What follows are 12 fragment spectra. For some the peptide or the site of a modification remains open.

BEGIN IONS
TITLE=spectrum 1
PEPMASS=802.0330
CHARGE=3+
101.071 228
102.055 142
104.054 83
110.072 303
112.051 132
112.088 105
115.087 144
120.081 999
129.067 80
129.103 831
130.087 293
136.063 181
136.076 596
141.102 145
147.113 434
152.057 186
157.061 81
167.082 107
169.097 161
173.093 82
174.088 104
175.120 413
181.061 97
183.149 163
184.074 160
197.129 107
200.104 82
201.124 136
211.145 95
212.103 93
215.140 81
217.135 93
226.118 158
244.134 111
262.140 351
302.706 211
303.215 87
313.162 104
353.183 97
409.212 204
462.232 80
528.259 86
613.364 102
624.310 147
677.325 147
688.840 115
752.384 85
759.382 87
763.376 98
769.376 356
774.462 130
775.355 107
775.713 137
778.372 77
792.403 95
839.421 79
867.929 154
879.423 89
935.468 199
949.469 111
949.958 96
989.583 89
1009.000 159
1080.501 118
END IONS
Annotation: 147.113 y1 +K, 262.140 y2 +D, 409.212 y3 +F, 129.103 y1-18, 130.087 y1-17, 244.134 y2-18, 313.162 b3-98, 528.259 b5-98, 688.840 b13-98(2+), 839.421 b16-98(2+), 867.929 b17-98(2+), 949.469 b18-98(2+), 1080.501 b20-98(2+), 769.376 p-98(3+), 226.118 AGP internal, 101.071 Q immonium, 112.088 R-17 immonium, 120.081 F immonium, 136.076 Y immonium
Possible identities:
1) RSS[Phospho]SQPNRPQQAGPFGGYFDK, 45%
2) RS[Phospho]SSQPNRPQQAGPFGGYFDK, 35%
3) RSSS[Phospho]QPNRPQQAGPFGGYFDK, 10%
Too few site-determining ions to place the modification firmly.
Taxon: Neurospora crassa; Precursor neutral mass: 2403.077 Da

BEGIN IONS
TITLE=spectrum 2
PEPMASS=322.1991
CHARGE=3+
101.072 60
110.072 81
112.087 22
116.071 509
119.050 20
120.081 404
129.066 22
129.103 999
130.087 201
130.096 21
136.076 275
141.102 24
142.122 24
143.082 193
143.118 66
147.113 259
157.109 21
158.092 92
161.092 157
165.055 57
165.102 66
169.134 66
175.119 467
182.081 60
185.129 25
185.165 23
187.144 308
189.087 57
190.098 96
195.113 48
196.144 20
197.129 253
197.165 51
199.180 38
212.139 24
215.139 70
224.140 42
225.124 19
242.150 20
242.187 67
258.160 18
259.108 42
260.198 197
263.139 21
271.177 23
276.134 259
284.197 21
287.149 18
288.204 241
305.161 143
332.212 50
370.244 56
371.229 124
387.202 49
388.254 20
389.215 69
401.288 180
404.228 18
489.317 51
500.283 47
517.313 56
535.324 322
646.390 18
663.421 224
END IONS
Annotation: 147.113 y1 +K, 260.198 y2 +L, 388.254 y3 +Q, 535.324 y4 +F, 663.421 y5 +K, 332.212 y5(2+), 189.087 b2 +ST, 129.103 y1-18, 130.087 y1-17, 242.187 y2-18, 370.244 y3-18, 371.229 y3-17, 517.313 y4-18, 646.390 y5-17, 161.092 a2, 404.228 KFQ internal, 101.072 Q immonium, 120.081 F immonium
Possible identities:
1) STIKFQLK, 99%
Modified residues: none; Theoretical neutral mass: 963.5753 Da; Taxon: Neurospora crassa; Precursor neutral mass: 963.575 Da

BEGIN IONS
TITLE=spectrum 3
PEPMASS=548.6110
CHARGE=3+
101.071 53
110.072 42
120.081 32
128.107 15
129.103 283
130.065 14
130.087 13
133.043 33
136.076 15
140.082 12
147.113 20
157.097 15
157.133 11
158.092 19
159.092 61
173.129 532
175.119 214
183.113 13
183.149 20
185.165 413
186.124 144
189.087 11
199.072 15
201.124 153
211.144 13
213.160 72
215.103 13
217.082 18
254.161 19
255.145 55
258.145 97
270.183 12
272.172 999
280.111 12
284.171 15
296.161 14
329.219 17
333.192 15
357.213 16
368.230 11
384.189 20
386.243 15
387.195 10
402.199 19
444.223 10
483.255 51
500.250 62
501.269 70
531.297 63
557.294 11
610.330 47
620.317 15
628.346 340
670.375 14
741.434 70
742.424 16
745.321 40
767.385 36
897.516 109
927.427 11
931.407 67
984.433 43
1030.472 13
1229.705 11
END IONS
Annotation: 175.119 y1 +R, 272.172 y2 +P, 387.195 y3 +D, 745.321 y6 +GWD, 931.407 y7 +W, 1030.472 y8 +V, 213.160 b2 +LV, 357.213 b7(2+), 158.092 y1-17, 254.161 y2-18, 255.145 y2-17, 620.317 b11-18(2+), 185.165 a2, 186.124 GK internal, 189.087 DT-28 internal, 199.072 DT-18 internal, 215.103 VD internal, 217.082 DT internal, 386.243 TGKV internal, 402.199 DTGK internal, 159.092 W immonium
Possible identities:
1) LVDTGKVWGWDDPR, 99%
Modified residues: none; Theoretical neutral mass: 1642.8104 Da; Taxon: Neurospora crassa; Precursor neutral mass: 1642.811 Da

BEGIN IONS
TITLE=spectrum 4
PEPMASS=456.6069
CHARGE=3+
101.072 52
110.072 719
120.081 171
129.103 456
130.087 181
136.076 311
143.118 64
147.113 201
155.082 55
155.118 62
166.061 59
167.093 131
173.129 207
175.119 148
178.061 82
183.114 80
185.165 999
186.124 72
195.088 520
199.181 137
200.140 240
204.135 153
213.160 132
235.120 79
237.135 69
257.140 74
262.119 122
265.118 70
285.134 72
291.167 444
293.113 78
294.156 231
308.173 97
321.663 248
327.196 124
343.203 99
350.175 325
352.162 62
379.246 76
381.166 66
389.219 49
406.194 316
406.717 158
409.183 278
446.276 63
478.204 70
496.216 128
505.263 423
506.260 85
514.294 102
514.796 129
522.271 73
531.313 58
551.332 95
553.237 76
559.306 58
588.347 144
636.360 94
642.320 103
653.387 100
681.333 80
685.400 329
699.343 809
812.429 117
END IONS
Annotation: 147.113 y1 +K, 204.135 y2 +G, 551.332 y5 +PHL, 129.103 y1-18, 130.087 y1-17, 186.124 y2-18, 199.181 a2, 110.072 H immonium, 136.076 Y immonium
Possible identities:
1) LLYEAVKPHLGK, 90%
Modified residues: none; Theoretical neutral mass: 1366.7973 Da; Taxon: Neurospora crassa; Precursor neutral mass: 1366.799 Da

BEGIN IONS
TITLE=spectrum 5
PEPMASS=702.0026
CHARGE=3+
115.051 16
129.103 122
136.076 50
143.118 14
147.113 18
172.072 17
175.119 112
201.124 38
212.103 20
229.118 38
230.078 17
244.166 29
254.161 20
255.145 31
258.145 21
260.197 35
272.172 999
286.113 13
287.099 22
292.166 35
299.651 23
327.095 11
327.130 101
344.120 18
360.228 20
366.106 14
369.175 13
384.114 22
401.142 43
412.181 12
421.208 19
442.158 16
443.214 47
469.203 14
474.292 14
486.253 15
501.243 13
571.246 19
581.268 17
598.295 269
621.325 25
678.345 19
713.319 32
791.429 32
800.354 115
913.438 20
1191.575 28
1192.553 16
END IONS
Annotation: 175.119 y1 +R, 272.172 y2 +P, 501.243 y4 +ND, 598.295 y5 +P, 299.651 y5(2+), 713.319 y6 +D, 800.354 y7 +S, 913.438 y8 +L, 292.166 b2 +YK, 421.208 b3 +E, 621.325 b5 +SL, 678.345 b6 +G, 791.429 b7 +L, 1191.575 b12, 254.161 y2-18, 255.145 y2-17, 581.268 y5-17, 115.051 GG internal, 172.072 GN internal, 201.124 SL internal, 212.103 PN internal, 229.118 DL internal, 230.078 ND internal, 258.145 KE internal, 286.113 GGGN internal, 287.099 GND internal, 327.130 DPN internal, 344.120 GGND internal, 442.158 DPND internal, 136.076 Y immonium
Possible identities:
1) YKESLGLGGGNDLSDPNDPR, 99%
Modified residues: none; Theoretical neutral mass: 2102.9869 Da; Taxon: Neurospora crassa; Precursor neutral mass: 2102.986 Da

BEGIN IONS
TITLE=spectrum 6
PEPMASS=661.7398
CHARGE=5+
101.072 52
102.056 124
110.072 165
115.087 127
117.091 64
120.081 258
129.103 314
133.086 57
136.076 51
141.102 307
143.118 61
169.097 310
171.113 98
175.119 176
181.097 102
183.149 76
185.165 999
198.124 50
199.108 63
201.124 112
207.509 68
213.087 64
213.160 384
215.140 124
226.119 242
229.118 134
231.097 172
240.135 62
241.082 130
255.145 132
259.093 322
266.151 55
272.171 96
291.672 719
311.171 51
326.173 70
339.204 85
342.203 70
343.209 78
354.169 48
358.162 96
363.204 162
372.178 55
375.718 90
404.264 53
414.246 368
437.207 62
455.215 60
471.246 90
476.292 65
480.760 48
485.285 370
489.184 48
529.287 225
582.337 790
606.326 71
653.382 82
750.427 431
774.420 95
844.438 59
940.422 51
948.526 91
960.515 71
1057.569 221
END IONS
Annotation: 175.119 y1 +R, 272.171 y2 +P, 343.209 y3 +A, 414.246 y4 +A, 485.285 y5 +A, 582.337 y6 +P, 291.672 y6(2+), 750.427 y8 +PA, 375.718 y8(2+), 948.526 y10 +PT, 213.160 b2 +IV, 342.203 b3 +E, 471.246 b4 +E, 255.145 y2-17, 185.165 a2, 141.102 AP-28 internal, 169.097 AP internal, 171.113 PT-28 internal, 181.097 PT-18 internal, 199.108 PT internal, 201.124 VE-28 internal, 213.087 TE-18 internal, 215.140 IT internal, 229.118 VE internal, 231.097 TE internal, 240.135 APA internal, 241.082 EE-18 internal, 259.093 EE internal, 266.151 PAP internal, 311.171 APAA internal, 354.169 EEI-18 internal, 358.162 VEE internal, 372.178 EEI internal, 489.184 TEEE internal, 102.056 E immonium
Possible identities:
1) IVEEITEEEVKKPEEPKAPT[Phospho]PTPAPAAAPR, 70%
2) IVEEIT[Phospho]EEEVKKPEEPKAPTPTPAPAAAPR, 15%
Too few site-determining ions to place the modification firmly.
Taxon: Neurospora crassa; Precursor neutral mass: 3303.663 Da

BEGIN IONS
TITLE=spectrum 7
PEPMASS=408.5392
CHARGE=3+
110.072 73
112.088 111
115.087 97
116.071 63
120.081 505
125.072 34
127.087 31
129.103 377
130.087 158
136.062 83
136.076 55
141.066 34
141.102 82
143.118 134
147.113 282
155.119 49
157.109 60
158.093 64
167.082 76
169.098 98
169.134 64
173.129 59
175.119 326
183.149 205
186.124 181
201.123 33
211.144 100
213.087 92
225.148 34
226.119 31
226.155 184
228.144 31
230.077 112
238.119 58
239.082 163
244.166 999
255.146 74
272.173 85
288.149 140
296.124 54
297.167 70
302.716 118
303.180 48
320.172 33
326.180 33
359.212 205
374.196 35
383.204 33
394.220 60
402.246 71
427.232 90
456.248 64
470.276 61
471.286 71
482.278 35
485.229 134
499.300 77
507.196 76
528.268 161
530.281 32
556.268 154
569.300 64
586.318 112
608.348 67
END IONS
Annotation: 147.113 y1 +K, 244.166 y2 +P, 586.318 y5 +DNL, 186.124 b2 +KG, 129.103 y1-18, 130.087 y1-17, 226.155 y2-18, 169.098 b2-17, 326.180 b4-98, 427.232 b5-98, 507.196 b5-18, 456.248 LDNL internal
Possible identities:
1) KGT[Phospho]GTLDNLPK, 75%
2) KGTGT[Phospho]LDNLPK, 25%
Too few site-determining ions to place the modification firmly.
Taxon: Neurospora crassa; Precursor neutral mass: 1222.596 Da

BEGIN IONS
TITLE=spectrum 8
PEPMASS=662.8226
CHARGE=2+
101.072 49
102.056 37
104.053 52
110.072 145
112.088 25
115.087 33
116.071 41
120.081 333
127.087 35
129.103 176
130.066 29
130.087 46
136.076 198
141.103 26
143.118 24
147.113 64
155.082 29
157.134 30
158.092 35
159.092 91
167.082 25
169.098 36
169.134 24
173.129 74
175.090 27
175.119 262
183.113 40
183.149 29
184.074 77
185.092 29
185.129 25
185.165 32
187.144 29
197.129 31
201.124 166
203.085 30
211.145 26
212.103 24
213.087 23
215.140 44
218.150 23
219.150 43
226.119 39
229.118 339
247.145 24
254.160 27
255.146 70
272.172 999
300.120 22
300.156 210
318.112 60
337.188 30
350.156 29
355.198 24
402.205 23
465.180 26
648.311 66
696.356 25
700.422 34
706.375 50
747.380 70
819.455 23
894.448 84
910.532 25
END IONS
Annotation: 175.119 y1 +R, 272.172 y2 +P, 648.311 y5 +FND, 747.380 y6 +V, 894.448 y7 +F, 229.118 b2 +ID, 300.156 b3 +A, 158.092 y1-17, 254.160 y2-18, 255.146 y2-17, 201.124 a2, 175.090 AM-28 internal, 185.092 DP-28 internal, 203.085 AM internal, 213.087 DP internal, 219.150 FV-28 internal, 247.145 FV internal, 318.112 DAM internal, 350.156 AMF internal, 465.180 DAMF internal, 104.053 M immonium, 112.088 R-17 immonium, 120.081 F immonium
Possible identities:
1) IDAMFVFNDPR, 99%
Modified residues: none; Theoretical neutral mass: 1323.6282 Da; Taxon: Neurospora crassa; Precursor neutral mass: 1323.631 Da

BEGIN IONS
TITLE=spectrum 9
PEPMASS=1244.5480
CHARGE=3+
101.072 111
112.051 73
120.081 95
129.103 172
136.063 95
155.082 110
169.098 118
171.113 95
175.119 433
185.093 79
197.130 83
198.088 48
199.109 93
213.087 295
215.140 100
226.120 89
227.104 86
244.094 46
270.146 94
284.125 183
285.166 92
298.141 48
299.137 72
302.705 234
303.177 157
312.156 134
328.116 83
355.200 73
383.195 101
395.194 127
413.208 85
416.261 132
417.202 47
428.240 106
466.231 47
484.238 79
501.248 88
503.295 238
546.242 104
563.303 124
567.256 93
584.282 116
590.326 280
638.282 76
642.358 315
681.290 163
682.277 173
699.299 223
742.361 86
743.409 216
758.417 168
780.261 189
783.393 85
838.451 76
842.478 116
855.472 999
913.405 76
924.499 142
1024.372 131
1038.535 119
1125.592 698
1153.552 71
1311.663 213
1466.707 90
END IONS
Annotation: 175.119 y1 +R, 303.177 y2 +Q, 416.261 y3 +L, 503.295 y4 +S, 590.326 y5 +S, 758.417 y7 +PA, 855.472 y8 +P, 428.240 y8(2+), 285.166 b2 +QR, 501.248 b4 +TD, 838.451 y8-17, 924.499 y9-98, 1038.535 y10-98, 1153.552 y11-98, 681.290 y12-18(2+), 1466.707 y15-98, 584.282 b5-98, 699.299 b6-98, 780.261 b6-17, 1024.372 b8-17, 101.072 a1, 155.082 GP internal, 169.098 PA internal, 171.113 LG internal, 185.093 DP-28 internal, 197.130 LT-18 internal, 213.087 DP internal, 215.140 LT internal, 244.094 QD internal, 328.116 PDD internal, 417.202 DSLT internal, 120.081 F immonium
Possible identities:
1) QRTDT[Phospho]DPFGPDDSLTGSAILGGAQDNS[Phospho]PPASSLQR, 50%
2) QRT[Phospho]DTDPFGPDDSLTGSAILGGAQDNS[Phospho]PPASSLQR, 30%
Too few site-determining ions to place the modification firmly.
Taxon: Neurospora crassa; Precursor neutral mass: 3730.622 Da

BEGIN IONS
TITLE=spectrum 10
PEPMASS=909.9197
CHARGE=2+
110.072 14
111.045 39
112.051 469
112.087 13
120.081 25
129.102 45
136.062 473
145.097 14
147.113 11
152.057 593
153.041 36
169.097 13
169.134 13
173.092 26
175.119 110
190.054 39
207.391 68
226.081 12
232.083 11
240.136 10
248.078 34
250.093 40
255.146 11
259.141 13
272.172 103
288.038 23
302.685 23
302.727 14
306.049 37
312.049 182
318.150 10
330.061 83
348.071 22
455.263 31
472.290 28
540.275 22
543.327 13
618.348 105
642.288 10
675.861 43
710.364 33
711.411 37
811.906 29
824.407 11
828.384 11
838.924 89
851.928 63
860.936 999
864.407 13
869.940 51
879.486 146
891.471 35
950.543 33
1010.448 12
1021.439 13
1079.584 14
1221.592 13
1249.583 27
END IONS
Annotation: 175.119 y1 +R, 472.290 y4 +PVT, 543.327 y5 +A, 711.411 y7 +PA, 950.543 y10 +APA, 1079.584 y11 +E, 618.348 y12(2+) +R, 675.861 y13(2+) +D, 173.092 b2 +TA, 259.141 y2-17, 455.263 y4-17, 710.364 y14-98(2+), 642.288 b6-98, 1010.448 b10-98, 1249.583 b13-98, 145.097 a2, 860.936 p-98(2+), 240.136 APA internal, 112.087 R-17 immonium
Possible identities:
1) TAES[Phospho]DREAPAPAAPVTR, 98%
Modified residues: phosphorylation on S4; Theoretical neutral mass: 1817.8309 Da; Taxon: Neurospora crassa; Precursor neutral mass: 1817.825 Da

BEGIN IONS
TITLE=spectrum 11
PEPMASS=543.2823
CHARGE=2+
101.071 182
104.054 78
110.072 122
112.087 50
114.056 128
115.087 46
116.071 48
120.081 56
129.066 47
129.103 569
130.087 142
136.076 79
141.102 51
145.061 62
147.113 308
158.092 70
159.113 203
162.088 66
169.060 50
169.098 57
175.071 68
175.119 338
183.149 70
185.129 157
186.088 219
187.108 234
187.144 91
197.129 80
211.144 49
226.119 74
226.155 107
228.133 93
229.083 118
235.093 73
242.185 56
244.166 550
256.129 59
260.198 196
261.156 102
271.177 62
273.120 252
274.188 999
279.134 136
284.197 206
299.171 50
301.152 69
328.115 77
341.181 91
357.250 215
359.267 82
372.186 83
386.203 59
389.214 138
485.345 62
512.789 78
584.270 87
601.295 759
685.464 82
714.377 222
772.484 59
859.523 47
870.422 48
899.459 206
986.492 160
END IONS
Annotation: 175.119 y1 +R, 274.188 y2 +V, 389.214 y3 +D, 601.295 y5 +PD, 301.152 y5(2+), 714.377 y6 +L, 899.459 y8 +GQ, 986.492 y9 +S, 187.108 b2 +VS, 372.186 b4 +GQ, 158.092 y1-17, 584.270 y5-17, 169.098 b2-18, 226.119 b3-18, 159.113 a2, 273.120 SGQ internal, 299.171 GQL internal, 328.115 PDD internal, 386.203 SGQL internal, 101.071 Q immonium, 112.087 R-17 immonium
Possible identities:
1) VSGQLPDDVR, 99%
Modified residues: none; Theoretical neutral mass: 1084.5513 Da; Taxon: Neurospora crassa; Precursor neutral mass: 1084.550 Da

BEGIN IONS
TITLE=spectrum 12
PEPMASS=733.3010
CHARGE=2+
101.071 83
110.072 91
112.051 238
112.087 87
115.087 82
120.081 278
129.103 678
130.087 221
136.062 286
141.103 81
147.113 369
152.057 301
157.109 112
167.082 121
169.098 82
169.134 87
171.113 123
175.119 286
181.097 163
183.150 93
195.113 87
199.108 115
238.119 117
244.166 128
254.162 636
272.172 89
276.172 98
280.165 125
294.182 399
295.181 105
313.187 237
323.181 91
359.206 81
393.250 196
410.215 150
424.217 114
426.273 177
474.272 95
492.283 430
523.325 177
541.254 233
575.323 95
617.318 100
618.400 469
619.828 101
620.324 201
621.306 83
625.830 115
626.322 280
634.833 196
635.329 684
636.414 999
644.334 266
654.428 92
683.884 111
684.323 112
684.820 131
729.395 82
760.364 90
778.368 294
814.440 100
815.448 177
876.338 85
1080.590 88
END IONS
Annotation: 147.113 y1 +K, 294.182 y2 +F, 492.283 y4 +PT, 254.162 b2 +RP, 129.103 y1-18, 130.087 y1-17, 276.172 y2-18, 474.272 y4-18, 575.323 y5-98, 729.395 y7-98, 323.181 b3-18, 410.215 b4-98, 541.254 b5-98, 876.338 b8-98, 684.323 p-98(2+), 112.087 R-17 immonium, 120.081 F immonium, 684.820 p-98(2+) M+1
Possible identities:
1) RPSS[Phospho]MPGT[Phospho]PTFK, 55%
2) RPS[Phospho]SMPGT[Phospho]PTFK, 45%
Too few site-determining ions to place the modification firmly.
Taxon: Neurospora crassa; Precursor neutral mass: 1464.587 Da

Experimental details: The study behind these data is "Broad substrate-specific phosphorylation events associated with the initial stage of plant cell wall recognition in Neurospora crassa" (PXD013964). The sample was taken from Neurospora crassa. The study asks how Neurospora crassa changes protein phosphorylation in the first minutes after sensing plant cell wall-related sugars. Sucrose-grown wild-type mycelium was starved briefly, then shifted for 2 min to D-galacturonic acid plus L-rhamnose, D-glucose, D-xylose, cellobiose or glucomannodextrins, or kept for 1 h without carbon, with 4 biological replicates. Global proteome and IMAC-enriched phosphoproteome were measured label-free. The enzyme used for digestion was trypsin. Instrument | Q Exactive.